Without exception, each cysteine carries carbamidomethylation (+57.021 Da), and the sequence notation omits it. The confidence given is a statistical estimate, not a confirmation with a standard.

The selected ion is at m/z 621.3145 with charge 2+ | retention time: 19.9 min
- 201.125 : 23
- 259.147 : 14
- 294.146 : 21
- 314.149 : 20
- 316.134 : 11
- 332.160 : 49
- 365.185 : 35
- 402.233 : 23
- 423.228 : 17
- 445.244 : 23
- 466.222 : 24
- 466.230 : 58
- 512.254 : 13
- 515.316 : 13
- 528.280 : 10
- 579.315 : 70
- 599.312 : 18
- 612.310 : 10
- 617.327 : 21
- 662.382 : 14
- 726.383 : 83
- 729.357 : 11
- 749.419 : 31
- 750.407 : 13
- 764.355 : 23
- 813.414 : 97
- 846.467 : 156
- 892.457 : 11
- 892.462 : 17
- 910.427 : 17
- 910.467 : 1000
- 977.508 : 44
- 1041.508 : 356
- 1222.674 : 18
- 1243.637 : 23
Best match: SLMPSFITAM[+15.9949]K (near certain)
Error: -4.1 ppm; Intensity explained: 92%; Bond coverage: 8 of 10; From protein: Catalase (Amuc_2070, B2UPA8); Residues: 725-735; Neutral mass: 1240.614 Da; Stretches of unproven order: S1-L2, M10-K11
Interpreted peaks:
- 201.125 : 23 <b2>
- 259.147 : 14 <unassigned>
- 294.146 : 21 <y2>
- 314.149 : 20 <b3-H2O>
- 316.134 : 11 <MPS internal>
- 332.160 : 49 <b3>
- 365.185 : 35 <y3>
- 402.233 : 23 <y4-CH4SO>
- 423.228 : 17 <unassigned>
- 445.244 : 23 <PSFI internal>
- 466.222 : 24 <unassigned>
- 466.230 : 58 <y4>
- 512.254 : 13 <y9-H2O^2+>
- 515.316 : 13 <y5-CH4SO>
- 528.280 : 10 <unassigned>
- 579.315 : 70 <y5>
- 599.312 : 18 <unassigned>
- 612.310 : 10 <prec-H2O^2+>
- 617.327 : 21 <PSFITA internal>
- 662.382 : 14 <y6-CH4SO>
- 726.383 : 83 <y6>
- 729.357 : 11 <unassigned>
- 749.419 : 31 <y7-CH4SO>
- 750.407 : 13 <unassigned>
- 764.355 : 23 <unassigned>
- 813.414 : 97 <y7>
- 846.467 : 156 <y8-CH4SO>
- 892.457 : 11 <unassigned>
- 892.462 : 17 <y8-H2O>
- 910.427 : 17 <unassigned>
- 910.467 : 1000 <y8>
- 977.508 : 44 <y9-CH4SO>
- 1041.508 : 356 <y9>
- 1222.674 : 18 <unassigned>
- 1243.637 : 23 <unassigned>

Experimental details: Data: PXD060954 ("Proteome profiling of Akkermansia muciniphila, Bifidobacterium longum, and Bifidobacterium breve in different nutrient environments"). In terms of species, the sample is from Akkermansia muciniphila ATCC BAA-835. Sample details: strain: ATCC BAA-835; treatment: monoculture; medium: BHI base medium; material: cell pellet; time: 24 h. The proteins were cleaved with trypsin. The instrument used was timsTOF Pro.